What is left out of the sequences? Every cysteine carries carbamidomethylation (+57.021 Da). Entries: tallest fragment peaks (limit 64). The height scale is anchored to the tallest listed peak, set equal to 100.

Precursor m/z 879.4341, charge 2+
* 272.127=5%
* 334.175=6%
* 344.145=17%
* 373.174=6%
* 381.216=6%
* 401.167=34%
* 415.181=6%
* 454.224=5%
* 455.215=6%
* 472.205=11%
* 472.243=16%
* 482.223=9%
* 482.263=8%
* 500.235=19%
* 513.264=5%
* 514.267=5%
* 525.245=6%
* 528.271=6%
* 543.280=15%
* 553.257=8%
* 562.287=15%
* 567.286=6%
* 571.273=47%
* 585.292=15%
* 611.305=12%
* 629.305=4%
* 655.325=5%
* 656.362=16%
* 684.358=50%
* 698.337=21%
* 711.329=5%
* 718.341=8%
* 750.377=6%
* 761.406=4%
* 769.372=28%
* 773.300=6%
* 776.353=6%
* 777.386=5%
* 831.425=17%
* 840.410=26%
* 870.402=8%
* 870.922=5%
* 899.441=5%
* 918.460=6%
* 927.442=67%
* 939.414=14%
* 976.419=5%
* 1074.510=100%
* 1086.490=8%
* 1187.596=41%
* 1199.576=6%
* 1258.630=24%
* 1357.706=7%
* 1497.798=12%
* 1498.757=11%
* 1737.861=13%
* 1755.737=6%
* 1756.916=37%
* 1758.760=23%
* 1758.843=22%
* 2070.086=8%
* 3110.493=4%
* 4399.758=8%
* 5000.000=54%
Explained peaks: 272.127 b3; 344.145 int. VDE; 373.174 a4; 381.216 y3; 401.167 b4; 415.181 int. DEVA; 472.243 a5; 482.223 b5-H2O; 482.263 y4; 500.235 b5; 543.280 a6; 553.257 b6-H2O; 571.273 b6; 585.292 y11-H2O++; 611.305 y5; 656.362 a7; 684.358 b7; 698.337 y6; 769.372 y7; 831.425 b8; 840.410 y8; 870.922 prec-NH3++; 918.460 b9; 927.442 y9; 1074.510 y10; 1187.596 y11; 1258.630 y12; 1357.706 y13
Best candidate: GVDEVAIFSAASETFSK (99%)
Mods: none
Molecular formula: C78H120N18O28
Explained intensity: 63%
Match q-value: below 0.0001
Precursor neutral mass: 1756.854 Da

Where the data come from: Sample origin: Adineta vaga. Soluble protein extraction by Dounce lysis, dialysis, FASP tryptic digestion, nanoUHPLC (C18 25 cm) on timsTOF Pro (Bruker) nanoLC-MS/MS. Digested with trypsin. Note that the instrument was timsTOF Pro.